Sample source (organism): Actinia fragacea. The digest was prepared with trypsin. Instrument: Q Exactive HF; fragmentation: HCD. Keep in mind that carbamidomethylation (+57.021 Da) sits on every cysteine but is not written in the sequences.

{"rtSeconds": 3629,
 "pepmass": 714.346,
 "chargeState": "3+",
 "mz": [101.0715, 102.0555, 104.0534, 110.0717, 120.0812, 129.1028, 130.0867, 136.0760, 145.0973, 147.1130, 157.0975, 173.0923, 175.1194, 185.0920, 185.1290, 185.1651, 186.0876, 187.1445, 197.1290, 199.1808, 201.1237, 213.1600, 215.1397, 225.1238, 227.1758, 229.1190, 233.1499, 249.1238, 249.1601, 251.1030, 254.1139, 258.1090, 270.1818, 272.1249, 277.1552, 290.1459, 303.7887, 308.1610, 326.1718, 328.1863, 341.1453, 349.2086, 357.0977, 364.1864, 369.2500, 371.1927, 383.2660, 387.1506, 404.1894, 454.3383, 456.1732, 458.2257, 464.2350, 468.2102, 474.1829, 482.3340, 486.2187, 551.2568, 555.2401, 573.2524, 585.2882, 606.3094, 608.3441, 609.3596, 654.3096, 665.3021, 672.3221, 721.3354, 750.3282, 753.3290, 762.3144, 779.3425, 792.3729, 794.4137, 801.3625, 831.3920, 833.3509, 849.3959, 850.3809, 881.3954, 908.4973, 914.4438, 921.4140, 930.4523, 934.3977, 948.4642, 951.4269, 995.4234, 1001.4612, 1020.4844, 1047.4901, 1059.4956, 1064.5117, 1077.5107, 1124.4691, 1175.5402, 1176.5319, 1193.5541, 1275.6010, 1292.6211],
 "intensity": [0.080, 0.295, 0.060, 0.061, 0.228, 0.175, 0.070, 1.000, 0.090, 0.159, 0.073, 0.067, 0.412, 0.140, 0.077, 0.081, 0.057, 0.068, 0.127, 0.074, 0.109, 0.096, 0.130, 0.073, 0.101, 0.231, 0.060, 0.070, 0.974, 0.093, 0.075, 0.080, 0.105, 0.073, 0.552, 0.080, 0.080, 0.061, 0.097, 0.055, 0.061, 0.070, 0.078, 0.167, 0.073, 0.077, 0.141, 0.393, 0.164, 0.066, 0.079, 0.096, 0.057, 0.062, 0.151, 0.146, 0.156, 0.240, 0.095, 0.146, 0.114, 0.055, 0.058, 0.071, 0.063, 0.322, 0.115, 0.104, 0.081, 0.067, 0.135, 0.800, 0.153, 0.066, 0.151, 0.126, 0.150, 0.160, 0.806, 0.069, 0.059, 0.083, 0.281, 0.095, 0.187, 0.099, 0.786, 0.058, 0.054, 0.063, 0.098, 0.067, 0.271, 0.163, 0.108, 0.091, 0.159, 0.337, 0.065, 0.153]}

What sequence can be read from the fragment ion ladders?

The uncharged mass of the precursor at m/z 714.346 (3+) is 2140.016 Da.

y ions read from the C-terminal end; the starting point is water plus a proton (19.018):
y1 175.1194: +156.1016 = R
y2 290.1459: +115.0265 = D
y3 404.1894: +114.0435 = N
y4 551.2568: +147.0674 = F
y5 665.3021: +114.0453 = N
y6 779.3425: +114.0404 = N
y7 850.3809: +71.0384 = A
y8 951.4269: +101.0460 = T
y9 1064.5117: +113.0848 = L/I
y10 1193.5541: +129.0424 = E
y11 1292.6211: +99.0670 = V
From the end of the y ladder to the whole peptide (MH+): 848.40 = a gap that this step does not resolve

The b ladder begins at 1.007 (a proton) and is read from the N-terminus:
b2 277.1552: +276.1479 = a mass that would fit L/I + Y
b3 364.1864: +87.0312 = S
b ion 750.3282: +386.1418 = a gap that this step does not resolve
b ion 849.3959: +99.0677 = V
b ion 948.4642: +99.0683 = V
b ion 1077.5107: +129.0465 = E

Sequence with mass gaps: [276.1479]S[386.1418]VVELTANNFNDR. L is written for L/I.

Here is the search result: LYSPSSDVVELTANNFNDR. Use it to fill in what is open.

276.1479 Da is LY, whose residues add up to 276.147.
386.1418 Da is PSSD, whose residues add up to 386.144.
Whole peptide: calculated 2140.007 Da, measured 2140.016.

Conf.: very high
Fragment ions:
175.1194	y_1
290.1459	y_2
404.1894	y_3
551.2568	y_4
665.3021	y_5
779.3425	y_6
850.3809	y_7
951.4269	y_8
1064.5117	y_9
1193.5541	y_10
1292.6211	y_11
277.1552	b_2
364.1864	b_3
750.3282	b_7
849.3959	b_8
948.4642	b_9
1077.5107	b_10
762.3144	y_6-NH3
833.3509	y_7-NH3
934.3977	y_8-NH3
1047.4901	y_9-NH3
1175.5402	y_10-H2O
1176.5319	y_10-NH3
1275.6010	y_11-NH3
831.3920	b_8-H2O
930.4523	b_9-H2O
1059.4956	b_10-H2O
249.1601	a_2
145.0973	TA-CO internal
157.0975	SP-CO internal
173.0923	TA internal
185.0920	SP internal
186.0876	AN internal
187.1445	LT-CO internal
197.1290	LT-H2O internal
201.1237	VE-CO internal
215.1397	LT internal
229.1190	VE internal
251.1030	YS internal
254.1139	SPS-H2O internal
272.1249	SPS internal
328.1863	VVE internal
387.1506	PSSD internal
486.2187	PSSDV internal
585.2882	PSSDVV internal
102.0555	E immonium
120.0812	F immonium
136.0760	Y immonium